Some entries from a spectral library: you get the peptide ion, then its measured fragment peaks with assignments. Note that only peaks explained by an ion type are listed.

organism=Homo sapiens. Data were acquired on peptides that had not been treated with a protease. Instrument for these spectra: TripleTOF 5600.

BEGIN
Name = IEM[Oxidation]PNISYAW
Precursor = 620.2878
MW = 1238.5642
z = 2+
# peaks
'205.099': 999 = y1
'276.130': 685 = y2
'86.099': 673 = Imm-L/I
'1239.559': 610 = p
'136.076': 530 = Imm-Y
'601.266': 407 = b5
'390.166': 389 = b3
'714.345': 382 = b6
'801.374': 298 = b7
'783.362': 235 = b7-H2O
'243.138': 174 = b2
END
Posterior probability: 0.99

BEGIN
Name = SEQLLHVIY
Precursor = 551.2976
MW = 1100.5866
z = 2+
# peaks
'807.434': 999 = b7
'350.220': 367 = int. LHV
'182.083': 359 = y1
'189.087': 356 = a2
'779.435': 351 = a7
'920.534': 344 = b8
'531.292': 343 = y4
'217.079': 315 = b2
'458.228': 297 = b4
'86.097': 243 = Imm-L/I
'708.374': 236 = b6
'364.232': 221 = int. LLH
'110.073': 221 = Imm-H
'404.219': 200 = b7++
'892.518': 152 = a8
'757.452': 138 = y6
'680.369': 130 = a6
END
Posterior probability: 0.99

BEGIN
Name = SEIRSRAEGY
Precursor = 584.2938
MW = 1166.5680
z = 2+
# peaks
'476.256': 999 = y8++
'217.081': 250 = b2
'821.396': 224 = y7-NH3
'929.480': 218 = b8
'682.320': 214 = y6
'575.786': 207 = p-NH3++
'934.482': 203 = y8-NH3
'901.489': 195 = a8
'986.521': 165 = b9
'729.400': 136 = b6
'969.465': 90 = b9-NH3
'239.102': 78 = y2
'400.725': 73 = b7++
END
Posterior probability: 0.99